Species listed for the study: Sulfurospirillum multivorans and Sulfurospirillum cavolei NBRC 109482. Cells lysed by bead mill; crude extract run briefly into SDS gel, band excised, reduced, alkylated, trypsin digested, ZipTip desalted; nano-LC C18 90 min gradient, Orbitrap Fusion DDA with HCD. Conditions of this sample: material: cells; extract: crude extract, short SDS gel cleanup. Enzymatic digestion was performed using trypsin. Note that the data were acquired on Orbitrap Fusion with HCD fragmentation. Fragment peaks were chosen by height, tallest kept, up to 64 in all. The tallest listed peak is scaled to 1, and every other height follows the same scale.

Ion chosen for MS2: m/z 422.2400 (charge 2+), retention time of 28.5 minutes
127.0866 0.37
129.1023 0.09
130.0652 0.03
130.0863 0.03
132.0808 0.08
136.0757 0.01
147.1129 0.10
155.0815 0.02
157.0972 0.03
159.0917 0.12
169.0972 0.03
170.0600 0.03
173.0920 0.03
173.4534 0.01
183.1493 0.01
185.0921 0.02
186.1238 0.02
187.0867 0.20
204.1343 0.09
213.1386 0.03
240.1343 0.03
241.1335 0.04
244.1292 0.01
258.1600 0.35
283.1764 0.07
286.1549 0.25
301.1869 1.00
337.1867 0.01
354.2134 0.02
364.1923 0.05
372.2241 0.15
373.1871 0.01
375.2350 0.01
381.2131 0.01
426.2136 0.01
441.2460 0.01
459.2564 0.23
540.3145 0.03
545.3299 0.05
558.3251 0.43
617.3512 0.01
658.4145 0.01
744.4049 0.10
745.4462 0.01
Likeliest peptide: VWVSAPGK (confident, 99%)
Molecular formula: C40H62N10O10
Matched intensity: 84%
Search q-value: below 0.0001
Protein's organism: Sulfurospirillum multivorans
Measured neutral mass: 842.465 Da
Fragment ions:
y1	147.1129
y2	204.1343
y3	301.1869
y4	372.2241
y5	459.2564
y6	558.3251
y7	744.4049
b2	286.1549
y1-H2O	129.1023
y1-NH3	130.0863
y2-H2O	186.1238
y3-H2O	283.1764
y4-H2O	354.2134
y5-H2O	441.2460
y6-H2O	540.3145
y7-NH3++	364.1923
a2	258.1600
internal-PG-CO	127.0866
internal-PG	155.0815
internal-AP	169.0972
internal-WVS	373.1871
Imm-W	159.0917